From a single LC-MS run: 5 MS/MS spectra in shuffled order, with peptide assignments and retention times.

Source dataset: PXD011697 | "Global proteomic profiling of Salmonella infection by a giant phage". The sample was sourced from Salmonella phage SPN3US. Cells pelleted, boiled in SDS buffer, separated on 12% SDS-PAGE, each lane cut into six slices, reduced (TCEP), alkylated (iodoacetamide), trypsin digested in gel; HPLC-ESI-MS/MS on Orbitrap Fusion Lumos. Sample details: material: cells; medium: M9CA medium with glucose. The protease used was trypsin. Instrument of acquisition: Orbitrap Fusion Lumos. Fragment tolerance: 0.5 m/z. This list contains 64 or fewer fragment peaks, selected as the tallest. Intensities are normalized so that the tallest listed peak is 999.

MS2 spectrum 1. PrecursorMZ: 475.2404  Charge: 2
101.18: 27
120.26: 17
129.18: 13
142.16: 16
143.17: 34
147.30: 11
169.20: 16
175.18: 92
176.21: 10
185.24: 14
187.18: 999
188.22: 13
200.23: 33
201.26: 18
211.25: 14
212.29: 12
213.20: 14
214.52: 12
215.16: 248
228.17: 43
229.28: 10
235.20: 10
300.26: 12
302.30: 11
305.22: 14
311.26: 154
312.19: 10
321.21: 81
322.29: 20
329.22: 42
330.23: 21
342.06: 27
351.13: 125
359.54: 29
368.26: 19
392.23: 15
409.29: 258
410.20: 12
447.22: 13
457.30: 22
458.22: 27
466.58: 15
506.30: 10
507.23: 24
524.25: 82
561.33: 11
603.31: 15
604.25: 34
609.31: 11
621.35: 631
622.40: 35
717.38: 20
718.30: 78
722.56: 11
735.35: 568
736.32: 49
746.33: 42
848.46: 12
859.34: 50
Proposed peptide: TLNPDSFR - very high
Ion assignments:
y(1) 175.18
a(2) 187.18
b(2) 215.16
b(3)-H2O or y(5) 2+ 311.26
b(3) 329.22
y(3) 409.29
y(3) 13C 410.20
y(4)-NH3 507.23
y(4) 524.25
y(5)-NH3 604.25
y(5) 621.35
y(5) 13C 622.40
y(6)-NH3 718.30
y(6) 735.35
y(6) 13C 736.32
Eluted at 45.0 min

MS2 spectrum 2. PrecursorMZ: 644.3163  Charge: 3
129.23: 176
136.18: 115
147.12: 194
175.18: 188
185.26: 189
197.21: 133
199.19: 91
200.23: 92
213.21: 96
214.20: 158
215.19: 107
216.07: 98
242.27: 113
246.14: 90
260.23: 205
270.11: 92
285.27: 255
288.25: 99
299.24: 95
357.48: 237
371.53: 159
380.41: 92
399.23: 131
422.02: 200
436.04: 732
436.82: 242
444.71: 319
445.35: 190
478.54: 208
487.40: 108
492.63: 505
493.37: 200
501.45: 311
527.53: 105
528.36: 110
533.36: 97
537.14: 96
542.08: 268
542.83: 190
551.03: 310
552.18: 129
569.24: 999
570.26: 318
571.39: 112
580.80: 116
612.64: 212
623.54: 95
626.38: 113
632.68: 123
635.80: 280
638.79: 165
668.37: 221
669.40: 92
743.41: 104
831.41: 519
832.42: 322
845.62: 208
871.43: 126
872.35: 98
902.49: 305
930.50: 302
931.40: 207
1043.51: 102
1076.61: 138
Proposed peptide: QLAHDGHEIVYVPC(cam)HR - very high
Ion assignments:
imm Y 136.18
y(1) 175.18
a(2) 214.20
b(2) 242.27
a(3) or y(4) 2+ 285.27
b(7) 2+ 380.41
b(8) 2+ 444.71
b(9) 2+ 501.45
b(10) 2+ 551.03
y(4) 569.24
y(4) 13C 570.26
b(11)-H2O 2+ 623.54
b(11) 2+ 632.68
y(5) 668.37
y(5) 13C 669.40
y(6) 831.41
y(6) 13C 832.42
y(14) 2+ 845.62
y(7) 930.50
y(7) 13C 931.40
y(8) 1043.51
Eluted at 47.6 min

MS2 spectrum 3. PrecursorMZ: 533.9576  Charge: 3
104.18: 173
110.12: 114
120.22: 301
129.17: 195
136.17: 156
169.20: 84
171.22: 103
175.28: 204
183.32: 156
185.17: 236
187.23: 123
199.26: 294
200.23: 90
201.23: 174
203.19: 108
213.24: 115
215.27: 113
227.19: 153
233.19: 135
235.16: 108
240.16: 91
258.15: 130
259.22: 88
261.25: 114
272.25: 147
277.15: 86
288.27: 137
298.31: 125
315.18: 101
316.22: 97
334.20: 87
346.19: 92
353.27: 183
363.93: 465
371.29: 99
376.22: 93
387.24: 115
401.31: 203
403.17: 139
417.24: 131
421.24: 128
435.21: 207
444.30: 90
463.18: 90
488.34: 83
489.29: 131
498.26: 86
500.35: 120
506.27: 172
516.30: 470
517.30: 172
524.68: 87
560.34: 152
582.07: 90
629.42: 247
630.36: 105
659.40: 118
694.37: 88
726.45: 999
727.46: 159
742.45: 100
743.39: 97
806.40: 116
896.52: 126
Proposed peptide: LIAMAENMPIDILR - very high
Ion assignments:
imm M 104.18
y(1) 175.28
b(2) 227.19
y(2) 288.27
b(3) 298.31
y(6) 2+ 363.93
y(3) 401.31
b(5) 500.35
y(4) 516.30
y(4) 13C 517.30
y(5) 629.42
y(5) 13C 630.36
y(6) 726.45
y(6) 13C 727.46
Eluted at 88.9 min

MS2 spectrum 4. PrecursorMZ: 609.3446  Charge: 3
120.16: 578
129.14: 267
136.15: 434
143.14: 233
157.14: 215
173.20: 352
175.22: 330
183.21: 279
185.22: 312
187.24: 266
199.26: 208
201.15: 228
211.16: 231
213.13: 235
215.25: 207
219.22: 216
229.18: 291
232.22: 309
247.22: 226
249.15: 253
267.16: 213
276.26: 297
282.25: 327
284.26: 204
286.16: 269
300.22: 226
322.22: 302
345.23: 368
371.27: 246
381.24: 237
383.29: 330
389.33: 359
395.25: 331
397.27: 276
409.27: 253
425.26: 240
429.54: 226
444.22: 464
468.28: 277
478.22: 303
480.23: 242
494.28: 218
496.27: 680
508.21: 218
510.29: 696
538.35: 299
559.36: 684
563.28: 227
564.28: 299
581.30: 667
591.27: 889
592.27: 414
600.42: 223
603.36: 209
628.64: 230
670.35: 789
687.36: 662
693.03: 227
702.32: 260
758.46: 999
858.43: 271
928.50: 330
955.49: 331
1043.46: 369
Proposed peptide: QFIPLAIDGLAQDVLGR - very high
Ion assignments:
imm F 120.16
y(1)-H2O 157.14
y(3) 2+ 173.20
y(1) 175.22
y(2) 232.22
b(2) 276.26
y(3) 345.23
b(3) 389.33
y(4) 444.22
b(4)-H2O 468.28
b(9) 2+ 478.22
y(5) 559.36
b(5)-H2O 581.30
parent-H2O 3+ 603.36
b(6) 670.35
y(6) 687.36
y(7) 758.46
y(9) 928.50
b(9) 955.49
y(10) 1043.46
Eluted at 109.7 min

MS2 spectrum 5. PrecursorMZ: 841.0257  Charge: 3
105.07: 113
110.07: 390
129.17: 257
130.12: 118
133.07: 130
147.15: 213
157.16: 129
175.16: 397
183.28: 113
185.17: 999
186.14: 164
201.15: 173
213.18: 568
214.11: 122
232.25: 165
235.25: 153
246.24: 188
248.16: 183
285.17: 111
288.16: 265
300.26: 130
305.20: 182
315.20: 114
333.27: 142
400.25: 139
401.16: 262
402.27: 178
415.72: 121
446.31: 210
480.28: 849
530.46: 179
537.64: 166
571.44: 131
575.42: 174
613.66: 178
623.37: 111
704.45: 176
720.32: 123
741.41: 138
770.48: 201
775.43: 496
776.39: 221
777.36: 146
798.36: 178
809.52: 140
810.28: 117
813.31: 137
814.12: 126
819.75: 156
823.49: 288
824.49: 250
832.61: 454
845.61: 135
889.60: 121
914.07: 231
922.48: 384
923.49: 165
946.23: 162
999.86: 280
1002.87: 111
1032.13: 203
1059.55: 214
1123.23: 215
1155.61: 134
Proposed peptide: VLSC(cam)GNGGSHC(cam)DAM(ox)HFAEELTGR - very high
Ion assignments:
imm H 110.07
y(1)-H2O 157.16
y(1) 175.16
a(2) 185.17
b(2) 213.18
y(2) 232.25
y(5) 2+ 288.16
b(3) 300.26
y(3)-H2O 315.20
y(3) 333.27
y(4) 446.31
y(9) 2+ 530.46
y(5) 575.42
y(6) 704.45
y(7) 775.43
y(7) 13C 776.39
y(14) 2+ 845.61
y(8) 922.48
y(8) 13C 923.49
y(17) 2+ 946.23
y(18) 2+ 1002.87
y(9) 1059.55
Eluted at 61.4 min